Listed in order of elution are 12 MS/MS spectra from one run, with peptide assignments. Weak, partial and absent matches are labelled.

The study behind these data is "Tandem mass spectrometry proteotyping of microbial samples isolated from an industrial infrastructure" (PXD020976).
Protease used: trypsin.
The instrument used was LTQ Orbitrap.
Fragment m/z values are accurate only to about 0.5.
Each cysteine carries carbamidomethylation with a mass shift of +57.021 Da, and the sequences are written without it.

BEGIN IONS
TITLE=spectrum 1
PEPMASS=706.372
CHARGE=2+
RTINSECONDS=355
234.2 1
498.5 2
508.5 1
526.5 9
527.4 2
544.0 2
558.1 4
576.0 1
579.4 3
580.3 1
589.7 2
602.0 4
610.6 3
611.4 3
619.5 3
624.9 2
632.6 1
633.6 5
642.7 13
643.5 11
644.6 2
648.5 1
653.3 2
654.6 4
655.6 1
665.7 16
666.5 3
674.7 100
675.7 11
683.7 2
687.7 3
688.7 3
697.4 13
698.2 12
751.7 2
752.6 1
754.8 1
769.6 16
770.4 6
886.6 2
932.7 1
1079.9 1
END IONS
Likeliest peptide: RAQAVKDYM[Oxidation]VSK
Confidence: probable
Fragment matches: 234.2 -> y2, 643.5 -> y5, 886.6 -> y7, 526.5 -> b5, 654.6 -> b6, 769.6 -> b7, 633.6 -> b11(2+), 619.5 -> y11-H2O(2+), 508.5 -> b5-H2O, 498.5 -> a5, 697.4 -> parent-H2O(2+), 527.4 -> b5 13C, 644.6 -> y5 13C, 655.6 -> b6 13C, 770.4 -> b7 13C

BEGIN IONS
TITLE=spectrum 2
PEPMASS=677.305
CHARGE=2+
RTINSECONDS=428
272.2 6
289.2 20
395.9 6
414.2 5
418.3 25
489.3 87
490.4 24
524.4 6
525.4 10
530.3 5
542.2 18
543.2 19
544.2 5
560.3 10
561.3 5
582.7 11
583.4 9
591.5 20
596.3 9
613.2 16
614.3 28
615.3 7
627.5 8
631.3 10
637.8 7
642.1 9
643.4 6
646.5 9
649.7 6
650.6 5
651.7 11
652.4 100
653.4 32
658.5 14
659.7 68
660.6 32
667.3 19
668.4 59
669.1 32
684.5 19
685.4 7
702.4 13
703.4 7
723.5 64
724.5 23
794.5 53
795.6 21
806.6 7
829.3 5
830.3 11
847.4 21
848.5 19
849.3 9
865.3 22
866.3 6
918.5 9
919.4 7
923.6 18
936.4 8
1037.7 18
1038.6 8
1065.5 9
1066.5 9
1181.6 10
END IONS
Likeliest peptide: ATGSNEAAYAENR
Confidence: secure
Fragment matches: 289.2 -> y2, 418.3 -> y3, 489.3 -> y4, 652.4 -> y5, 723.5 -> y6, 794.5 -> y7, 923.6 -> y8, 1037.7 -> y9, 1181.6 -> y11, 591.5 -> y11(2+), 642.1 -> y12(2+), 560.3 -> b6, 631.3 -> b7, 702.4 -> b8, 865.3 -> b9, 936.4 -> b10, 1065.5 -> b11, 272.2 -> y2-NH3, 414.2 -> b5-NH3, 542.2 -> b6-H2O, 614.3 -> b7-NH3, 684.5 -> b8-H2O, 847.4 -> b9-H2O, 918.5 -> b10-H2O, 668.4 -> parent-H2O(2+), 490.4 -> y4 13C, 561.3 -> b6 13C, 615.3 -> b7-NH3 13C, 653.4 -> y5 13C, 703.4 -> b8 13C, 724.5 -> y6 13C, 795.6 -> y7 13C, 866.3 -> b9 13C, 1038.6 -> y9 13C

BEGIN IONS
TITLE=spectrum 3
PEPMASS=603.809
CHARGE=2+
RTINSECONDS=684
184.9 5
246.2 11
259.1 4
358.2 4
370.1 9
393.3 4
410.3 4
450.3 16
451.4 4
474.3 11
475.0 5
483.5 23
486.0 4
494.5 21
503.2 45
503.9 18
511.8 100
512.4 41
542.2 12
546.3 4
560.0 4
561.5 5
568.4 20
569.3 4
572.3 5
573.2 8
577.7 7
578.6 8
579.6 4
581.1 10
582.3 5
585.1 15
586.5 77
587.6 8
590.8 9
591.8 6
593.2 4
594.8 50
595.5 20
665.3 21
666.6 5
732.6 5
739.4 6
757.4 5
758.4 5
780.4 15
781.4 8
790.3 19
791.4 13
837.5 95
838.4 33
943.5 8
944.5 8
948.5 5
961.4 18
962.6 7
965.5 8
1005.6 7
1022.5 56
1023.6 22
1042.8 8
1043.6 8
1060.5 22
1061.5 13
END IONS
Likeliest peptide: ALGQGDSQGFVK
Confidence: secure
Fragment matches: 246.2 -> y2, 393.3 -> y3, 450.3 -> y4, 665.3 -> y6, 780.4 -> y7, 837.5 -> y8, 965.5 -> y9, 483.5 -> y9(2+), 1022.5 -> y10, 511.8 -> y10(2+), 568.4 -> y11(2+), 370.1 -> b4, 542.2 -> b6, 757.4 -> b8, 961.4 -> b10, 1060.5 -> b11, 948.5 -> y9-NH3, 474.3 -> y9-H2O(2+), 739.4 -> b8-H2O, 943.5 -> b10-H2O, 944.5 -> b10-NH3, 594.8 -> parent-H2O(2+), 451.4 -> y4 13C, 781.4 -> y7 13C, 838.4 -> y8 13C, 962.6 -> b10 13C, 1023.6 -> y10 13C, 1061.5 -> b11 13C

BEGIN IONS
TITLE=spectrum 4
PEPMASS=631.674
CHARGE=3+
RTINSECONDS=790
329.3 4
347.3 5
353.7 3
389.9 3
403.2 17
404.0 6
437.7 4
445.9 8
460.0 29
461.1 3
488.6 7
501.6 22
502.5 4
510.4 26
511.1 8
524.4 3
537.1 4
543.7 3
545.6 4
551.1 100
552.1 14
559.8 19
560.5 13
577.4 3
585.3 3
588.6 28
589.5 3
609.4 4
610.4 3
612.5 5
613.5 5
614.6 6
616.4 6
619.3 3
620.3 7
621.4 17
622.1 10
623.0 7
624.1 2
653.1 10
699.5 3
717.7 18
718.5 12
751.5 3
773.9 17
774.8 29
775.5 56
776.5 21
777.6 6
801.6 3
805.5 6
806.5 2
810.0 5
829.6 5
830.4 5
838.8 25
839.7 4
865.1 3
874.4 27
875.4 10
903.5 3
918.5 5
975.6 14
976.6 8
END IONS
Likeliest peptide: VRHPSEVLTVGEEIEAK
Confidence: secure
Fragment matches: 347.3 -> y3, 718.5 -> y6, 775.5 -> y7, 975.6 -> y9, 577.4 -> b5, 805.5 -> b7, 918.5 -> b8, 460.0 -> b8(2+), 510.4 -> b9(2+), 588.6 -> b11(2+), 653.1 -> b12(2+), 717.7 -> b13(2+), 773.9 -> b14(2+), 838.8 -> b15(2+), 329.3 -> y3-H2O, 501.6 -> b9-H2O(2+), 551.1 -> b10-H2O(2+), 874.4 -> y8 or b16(2+), 776.5 -> y7 13C, 806.5 -> b7 13C, 976.6 -> y9 13C

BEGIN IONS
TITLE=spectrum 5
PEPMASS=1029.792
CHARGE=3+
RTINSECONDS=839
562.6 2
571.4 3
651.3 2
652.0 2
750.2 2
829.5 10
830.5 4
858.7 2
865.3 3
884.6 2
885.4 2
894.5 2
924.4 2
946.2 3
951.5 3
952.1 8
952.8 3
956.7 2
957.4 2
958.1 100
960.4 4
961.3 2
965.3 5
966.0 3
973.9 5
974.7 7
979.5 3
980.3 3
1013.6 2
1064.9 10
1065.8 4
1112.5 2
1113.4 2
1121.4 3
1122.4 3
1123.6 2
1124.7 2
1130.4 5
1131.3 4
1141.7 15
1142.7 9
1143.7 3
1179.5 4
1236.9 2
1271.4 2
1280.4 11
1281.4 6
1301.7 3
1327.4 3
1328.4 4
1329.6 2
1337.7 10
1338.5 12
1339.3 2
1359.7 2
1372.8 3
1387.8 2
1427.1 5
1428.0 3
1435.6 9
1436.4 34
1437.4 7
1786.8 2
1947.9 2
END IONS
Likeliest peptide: QGSDSAASAQGNVAGGHSPAWHGMGAEAEGHR
Confidence: favoured
Fragment matches: 1337.7 -> y12, 865.3 -> y16(2+), 1786.8 -> y17, 958.1 -> y19(2+), 1064.9 -> y21(2+), 960.4 -> b11, 1301.7 -> b15, 1122.4 -> b24-H2O(2+), 961.3 -> b11 13C

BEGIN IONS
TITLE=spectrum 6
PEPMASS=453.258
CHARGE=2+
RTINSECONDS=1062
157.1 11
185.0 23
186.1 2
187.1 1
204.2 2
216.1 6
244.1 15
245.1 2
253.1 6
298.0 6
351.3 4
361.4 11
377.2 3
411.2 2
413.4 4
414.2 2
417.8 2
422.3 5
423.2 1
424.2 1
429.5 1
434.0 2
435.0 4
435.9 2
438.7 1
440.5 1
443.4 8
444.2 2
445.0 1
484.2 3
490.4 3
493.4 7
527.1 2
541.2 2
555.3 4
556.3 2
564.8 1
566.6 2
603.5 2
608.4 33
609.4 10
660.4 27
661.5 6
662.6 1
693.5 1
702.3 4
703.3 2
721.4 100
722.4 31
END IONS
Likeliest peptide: ALIDAAFGK
Confidence: favoured
Next best: ALLDAAFGK - outside chance
Mass alone cannot separate the I and L versions.
Fragment matches under the best match: 204.2 -> y2, 351.3 -> y3, 422.3 -> y4, 493.4 -> y5, 608.4 -> y6, 721.4 -> y7, 361.4 -> y7(2+), 417.8 -> y8(2+), 185.0 -> b2, 413.4 -> b4, 484.2 -> b5, 555.3 -> b6, 702.3 -> b7, 157.1 -> a2, 423.2 -> y4 13C, 609.4 -> y6 13C, 722.4 -> y7 13C

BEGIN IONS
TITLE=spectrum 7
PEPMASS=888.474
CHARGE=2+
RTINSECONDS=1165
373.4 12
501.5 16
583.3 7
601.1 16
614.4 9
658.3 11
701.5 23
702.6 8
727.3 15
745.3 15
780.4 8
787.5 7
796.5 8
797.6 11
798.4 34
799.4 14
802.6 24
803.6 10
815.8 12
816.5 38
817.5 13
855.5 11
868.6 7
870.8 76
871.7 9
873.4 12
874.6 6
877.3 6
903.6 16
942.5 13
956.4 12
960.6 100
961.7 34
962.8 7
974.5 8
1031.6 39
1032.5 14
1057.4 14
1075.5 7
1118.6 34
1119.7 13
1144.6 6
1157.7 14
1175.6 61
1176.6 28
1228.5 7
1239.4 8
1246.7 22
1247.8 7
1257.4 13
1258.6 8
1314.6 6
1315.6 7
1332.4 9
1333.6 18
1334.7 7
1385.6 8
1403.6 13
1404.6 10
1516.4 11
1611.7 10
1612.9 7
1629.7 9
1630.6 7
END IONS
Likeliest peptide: IAEESAGSAGTTSLGALLK
Confidence: secure
Fragment matches: 373.4 -> y3, 501.5 -> y5, 614.4 -> y6, 701.5 -> y7, 802.6 -> y8, 903.6 -> y9, 960.6 -> y10, 1031.6 -> y11, 1118.6 -> y12, 1175.6 -> y13, 1246.7 -> y14, 1333.6 -> y15, 796.5 -> y17(2+), 601.1 -> b6, 658.3 -> b7, 745.3 -> b8, 816.5 -> b9, 873.4 -> b10, 974.5 -> b11, 1075.5 -> b12, 1332.4 -> b15, 1403.6 -> b16, 1629.7 -> b18, 942.5 -> y10-H2O, 1157.7 -> y13-H2O, 787.5 -> y17-H2O(2+), 583.3 -> b6-H2O, 727.3 -> b8-H2O, 798.4 -> b9-H2O, 855.5 -> b10-H2O, 956.4 -> b11-H2O, 1057.4 -> b12-H2O, 1144.6 -> b13-H2O, 1314.6 -> b15-H2O, 1385.6 -> b16-H2O, 1611.7 -> b18-H2O, 702.6 -> y7 13C, 799.4 -> b9-H2O 13C, 803.6 -> y8 13C, 817.5 -> b9 13C, 874.6 -> b10 13C, 961.7 -> y10 13C, 1032.5 -> y11 13C, 1119.7 -> y12 13C, 1176.6 -> y13 13C, 1247.8 -> y14 13C, 1334.7 -> y15 13C, 1404.6 -> b16 13C, 1612.9 -> b18-H2O 13C, 1630.6 -> b18 13C

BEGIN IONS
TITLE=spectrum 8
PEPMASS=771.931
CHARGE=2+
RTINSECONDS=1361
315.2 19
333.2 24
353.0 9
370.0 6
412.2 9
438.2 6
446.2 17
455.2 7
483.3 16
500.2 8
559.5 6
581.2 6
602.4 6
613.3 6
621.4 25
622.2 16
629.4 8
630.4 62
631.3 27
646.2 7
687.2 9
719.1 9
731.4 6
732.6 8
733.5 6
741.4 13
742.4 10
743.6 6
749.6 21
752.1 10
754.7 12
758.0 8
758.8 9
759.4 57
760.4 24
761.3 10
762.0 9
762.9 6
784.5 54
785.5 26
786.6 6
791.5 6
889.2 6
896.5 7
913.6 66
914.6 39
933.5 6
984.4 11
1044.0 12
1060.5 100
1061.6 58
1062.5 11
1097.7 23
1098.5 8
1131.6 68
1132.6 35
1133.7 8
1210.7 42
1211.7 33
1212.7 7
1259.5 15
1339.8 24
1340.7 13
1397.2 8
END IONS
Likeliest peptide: no peptide assigned

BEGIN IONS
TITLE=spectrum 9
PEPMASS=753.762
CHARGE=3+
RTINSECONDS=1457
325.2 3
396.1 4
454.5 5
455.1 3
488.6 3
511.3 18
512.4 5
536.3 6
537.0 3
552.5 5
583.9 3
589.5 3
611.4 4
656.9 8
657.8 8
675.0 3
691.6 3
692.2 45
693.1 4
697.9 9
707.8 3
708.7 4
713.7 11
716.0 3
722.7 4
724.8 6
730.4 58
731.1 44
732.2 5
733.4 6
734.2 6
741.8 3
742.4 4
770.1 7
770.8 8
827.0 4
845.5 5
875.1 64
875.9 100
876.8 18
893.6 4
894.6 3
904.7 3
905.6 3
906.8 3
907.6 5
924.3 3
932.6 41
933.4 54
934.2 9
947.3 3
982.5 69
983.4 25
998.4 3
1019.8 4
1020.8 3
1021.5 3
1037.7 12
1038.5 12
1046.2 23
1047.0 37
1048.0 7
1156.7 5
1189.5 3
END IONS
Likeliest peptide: APQVDPILLRPVDDLELTVR
Confidence: secure
Fragment matches: 730.4 -> y6, 845.5 -> y7, 1156.7 -> y10, 656.9 -> y11(2+), 713.7 -> y12(2+), 770.1 -> y13(2+), 875.1 -> y15(2+), 932.6 -> y16(2+), 982.5 -> y17(2+), 1046.2 -> y18(2+), 697.9 -> y18(3+), 396.1 -> b4, 511.3 -> b5, 552.5 -> b10(2+), 512.4 -> b5 13C

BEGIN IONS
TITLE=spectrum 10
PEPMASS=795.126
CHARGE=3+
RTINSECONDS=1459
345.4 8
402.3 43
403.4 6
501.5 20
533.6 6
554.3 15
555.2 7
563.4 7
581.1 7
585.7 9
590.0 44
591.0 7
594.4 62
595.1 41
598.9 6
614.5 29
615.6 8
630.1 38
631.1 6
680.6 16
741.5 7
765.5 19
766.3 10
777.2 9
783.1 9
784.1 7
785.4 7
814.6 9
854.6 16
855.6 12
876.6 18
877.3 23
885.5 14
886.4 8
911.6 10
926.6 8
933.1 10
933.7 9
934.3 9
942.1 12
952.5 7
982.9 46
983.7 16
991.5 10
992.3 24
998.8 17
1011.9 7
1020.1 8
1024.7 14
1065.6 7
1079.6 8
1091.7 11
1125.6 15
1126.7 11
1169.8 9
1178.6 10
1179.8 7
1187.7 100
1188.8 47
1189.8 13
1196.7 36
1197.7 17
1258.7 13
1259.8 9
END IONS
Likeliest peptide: LIDKASLLGLTAPEM[Oxidation]TVLVGGLR
Confidence: secure
Fragment matches: 345.4 -> y3, 402.3 -> y4, 501.5 -> y5, 614.5 -> y6, 814.6 -> y8, 1187.7 -> y11, 594.4 -> y11(2+), 1258.7 -> y12, 630.1 -> y12(2+), 680.6 -> y13(2+), 765.5 -> y15(2+), 741.5 -> b7, 854.6 -> b8, 911.6 -> b9, 1024.7 -> b10, 1125.6 -> b11, 563.4 -> b11(2+), 1196.7 -> b12, 598.9 -> b12(2+), 785.4 -> b15(2+), 885.5 -> b17(2+), 942.1 -> b18(2+), 991.5 -> b19(2+), 1020.1 -> b20(2+), 590.0 -> b12-H2O(2+), 876.6 -> b17-H2O(2+), 933.1 -> b18-H2O(2+), 403.4 -> y4 13C, 615.6 -> y6 13C, 1126.7 -> b11 13C, 1188.8 -> y11 13C, 1197.7 -> b12 13C, 1259.8 -> y12 13C

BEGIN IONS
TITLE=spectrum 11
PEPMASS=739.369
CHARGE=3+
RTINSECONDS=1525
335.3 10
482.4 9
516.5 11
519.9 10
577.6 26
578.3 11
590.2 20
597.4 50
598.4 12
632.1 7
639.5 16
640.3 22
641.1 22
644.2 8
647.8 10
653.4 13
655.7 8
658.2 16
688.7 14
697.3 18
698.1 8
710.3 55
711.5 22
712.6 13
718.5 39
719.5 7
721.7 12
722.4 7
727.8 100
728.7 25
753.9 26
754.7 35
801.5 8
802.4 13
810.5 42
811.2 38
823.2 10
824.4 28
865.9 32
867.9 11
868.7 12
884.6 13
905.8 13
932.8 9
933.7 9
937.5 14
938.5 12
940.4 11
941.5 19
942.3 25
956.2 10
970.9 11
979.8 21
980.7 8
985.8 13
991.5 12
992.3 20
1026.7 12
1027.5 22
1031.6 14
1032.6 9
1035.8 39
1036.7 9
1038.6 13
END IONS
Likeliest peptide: RPEALTTDFFTNLLDM[Oxidation]STK
Confidence: secure
Fragment matches: 335.3 -> y3, 482.4 -> y4, 597.4 -> y5, 710.3 -> y6, 937.5 -> y8, 1038.6 -> y9, 519.9 -> y9(2+), 884.6 -> b8, 1031.6 -> b9, 516.5 -> b9(2+), 697.3 -> b12(2+), 753.9 -> b13(2+), 810.5 -> b14(2+), 867.9 -> b15(2+), 941.5 -> b16(2+), 1035.8 -> b18(2+), 801.5 -> b14-H2O(2+), 640.3 -> b11(2+) or a6, 598.4 -> y5 13C, 711.5 -> y6 13C, 1032.6 -> b9 13C

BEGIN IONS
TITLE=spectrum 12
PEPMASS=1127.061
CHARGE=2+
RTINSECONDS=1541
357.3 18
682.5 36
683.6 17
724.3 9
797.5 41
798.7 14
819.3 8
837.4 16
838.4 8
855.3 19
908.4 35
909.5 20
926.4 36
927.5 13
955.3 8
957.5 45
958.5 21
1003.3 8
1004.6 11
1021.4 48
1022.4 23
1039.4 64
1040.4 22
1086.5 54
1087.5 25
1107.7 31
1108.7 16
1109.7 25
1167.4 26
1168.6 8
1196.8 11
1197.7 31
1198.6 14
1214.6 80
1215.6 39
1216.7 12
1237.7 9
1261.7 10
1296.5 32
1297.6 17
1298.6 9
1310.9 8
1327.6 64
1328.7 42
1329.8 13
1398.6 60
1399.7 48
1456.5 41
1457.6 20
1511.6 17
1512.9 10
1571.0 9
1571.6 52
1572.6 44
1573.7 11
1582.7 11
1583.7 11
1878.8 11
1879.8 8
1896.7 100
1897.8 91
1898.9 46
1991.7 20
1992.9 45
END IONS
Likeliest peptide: TSYFTAALAIQECDPDLIPK
Confidence: secure
Fragment matches: 357.3 -> y3, 682.5 -> y6, 797.5 -> y7, 957.5 -> y8, 1086.5 -> y9, 1214.6 -> y10, 1327.6 -> y11, 1398.6 -> y12, 1511.6 -> y13, 1582.7 -> y14, 855.3 -> b8, 926.4 -> b9, 1039.4 -> b10, 1167.4 -> b11, 1296.5 -> b12, 1456.5 -> b13, 1571.6 -> b14, 1896.7 -> b17, 724.3 -> b7-H2O, 837.4 -> b8-H2O, 908.4 -> b9-H2O, 1021.4 -> b10-H2O, 1878.8 -> b17-H2O, 1991.7 -> b18-H2O, 1992.9 -> b18-NH3, 683.6 -> y6 13C, 798.7 -> y7 13C, 838.4 -> b8-H2O 13C, 909.5 -> b9-H2O 13C, 927.5 -> b9 13C, 958.5 -> y8 13C, 1022.4 -> b10-H2O 13C, 1040.4 -> b10 13C, 1087.5 -> y9 13C, 1168.6 -> b11 13C, 1215.6 -> y10 13C, 1297.6 -> b12 13C, 1328.7 -> y11 13C, 1399.7 -> y12 13C, 1457.6 -> b13 13C, 1572.6 -> b14 13C, 1583.7 -> y14 13C, 1897.8 -> b17 13C